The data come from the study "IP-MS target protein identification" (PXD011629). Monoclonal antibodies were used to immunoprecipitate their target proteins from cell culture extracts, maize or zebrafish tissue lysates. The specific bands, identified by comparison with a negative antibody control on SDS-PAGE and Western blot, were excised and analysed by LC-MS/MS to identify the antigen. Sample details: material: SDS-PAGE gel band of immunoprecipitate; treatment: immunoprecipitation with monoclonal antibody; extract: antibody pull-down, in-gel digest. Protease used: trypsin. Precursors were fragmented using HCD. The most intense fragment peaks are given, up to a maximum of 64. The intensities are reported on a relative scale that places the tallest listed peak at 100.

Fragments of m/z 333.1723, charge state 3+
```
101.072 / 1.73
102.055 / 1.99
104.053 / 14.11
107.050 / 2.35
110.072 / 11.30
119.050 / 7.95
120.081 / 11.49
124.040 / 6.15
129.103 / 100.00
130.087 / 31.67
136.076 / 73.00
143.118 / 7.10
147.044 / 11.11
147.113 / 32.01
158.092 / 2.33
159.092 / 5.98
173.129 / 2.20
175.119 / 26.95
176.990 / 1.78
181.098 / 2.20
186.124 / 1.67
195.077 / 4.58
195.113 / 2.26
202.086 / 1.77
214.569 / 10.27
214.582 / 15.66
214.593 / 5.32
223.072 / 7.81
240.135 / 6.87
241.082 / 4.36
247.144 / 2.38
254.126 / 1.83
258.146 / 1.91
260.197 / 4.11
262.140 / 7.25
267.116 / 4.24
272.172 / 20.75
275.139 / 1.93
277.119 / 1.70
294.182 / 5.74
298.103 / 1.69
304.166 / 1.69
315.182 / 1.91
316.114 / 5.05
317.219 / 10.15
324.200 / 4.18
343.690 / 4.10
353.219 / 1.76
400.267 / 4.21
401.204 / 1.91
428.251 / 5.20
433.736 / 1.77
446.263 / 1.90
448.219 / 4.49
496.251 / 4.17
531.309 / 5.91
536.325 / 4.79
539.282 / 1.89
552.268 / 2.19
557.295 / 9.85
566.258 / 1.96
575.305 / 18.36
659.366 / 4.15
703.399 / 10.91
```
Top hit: MYKEEGLK
Certainty: very high, 99%
Calculated mass: 996.4950 Da | Precursor error: +0.1 ppm | Bonds covered: 7 of 7 | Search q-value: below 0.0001 | Source protein: Solute carrier family 25 member 3 (SLC25A3, Q00325) | Species: Homo sapiens | Measured neutral mass: 996.495 Da | Residues whose order the peaks leave open: none
Matched peaks: 102.055 (immonium E), 104.053 (immonium M), 129.103 (y1-H2O), 130.087 (y1-NH3), 136.076 (immonium Y), 147.113 (y1), 260.197 (y2), 267.116 (a2), 298.103 (EEG-H2O internal), 316.114 (EEG internal), 317.219 (y3), 343.690 (y6-NH3²⁺), 428.251 (y4-H2O), 433.736 (y7²⁺), 446.263 (y4), 557.295 (y5-H2O), 575.305 (y5), 703.399 (y6)